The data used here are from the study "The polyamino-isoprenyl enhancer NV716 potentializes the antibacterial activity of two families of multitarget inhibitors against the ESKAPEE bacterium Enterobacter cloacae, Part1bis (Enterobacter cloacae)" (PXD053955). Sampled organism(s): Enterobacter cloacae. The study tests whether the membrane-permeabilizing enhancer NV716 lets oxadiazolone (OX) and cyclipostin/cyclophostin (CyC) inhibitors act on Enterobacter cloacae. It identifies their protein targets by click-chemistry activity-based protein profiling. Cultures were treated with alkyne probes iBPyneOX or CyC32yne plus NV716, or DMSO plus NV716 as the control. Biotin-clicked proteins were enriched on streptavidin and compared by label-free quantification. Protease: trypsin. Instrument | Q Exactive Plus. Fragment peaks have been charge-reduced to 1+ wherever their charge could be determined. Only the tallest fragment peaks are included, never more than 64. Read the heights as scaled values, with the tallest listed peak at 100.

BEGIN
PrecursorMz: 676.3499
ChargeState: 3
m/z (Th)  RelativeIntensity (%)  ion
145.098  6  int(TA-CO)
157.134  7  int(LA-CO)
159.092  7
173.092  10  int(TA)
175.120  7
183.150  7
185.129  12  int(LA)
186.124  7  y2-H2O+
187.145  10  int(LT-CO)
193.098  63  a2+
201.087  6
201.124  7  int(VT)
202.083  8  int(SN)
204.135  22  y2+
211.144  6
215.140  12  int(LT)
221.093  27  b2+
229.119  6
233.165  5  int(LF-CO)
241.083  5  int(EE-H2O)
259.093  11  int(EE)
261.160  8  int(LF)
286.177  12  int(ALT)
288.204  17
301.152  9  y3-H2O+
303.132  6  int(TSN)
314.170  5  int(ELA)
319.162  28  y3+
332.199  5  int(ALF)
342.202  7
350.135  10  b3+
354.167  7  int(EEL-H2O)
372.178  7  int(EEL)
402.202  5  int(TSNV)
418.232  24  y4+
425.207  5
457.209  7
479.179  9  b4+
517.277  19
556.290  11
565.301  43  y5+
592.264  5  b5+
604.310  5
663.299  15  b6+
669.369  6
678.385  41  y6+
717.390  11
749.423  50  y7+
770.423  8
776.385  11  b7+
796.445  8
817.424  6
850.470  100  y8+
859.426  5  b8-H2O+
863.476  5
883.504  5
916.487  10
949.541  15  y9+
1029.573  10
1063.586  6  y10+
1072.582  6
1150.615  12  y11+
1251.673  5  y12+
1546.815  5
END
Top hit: GYEELALTSNVTALFVDGK
Probability: 99%
Modifications: none | Calculated mass: 2026.0259 Da | Precursor error: +1.0 ppm | Matched intensity: 77% | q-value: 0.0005 | Protein match: Alanine--tRNA ligase (alaS, A0A7H8UDQ4) | Protein's organism: Enterobacter cloacae | Observed mass: 2026.028 Da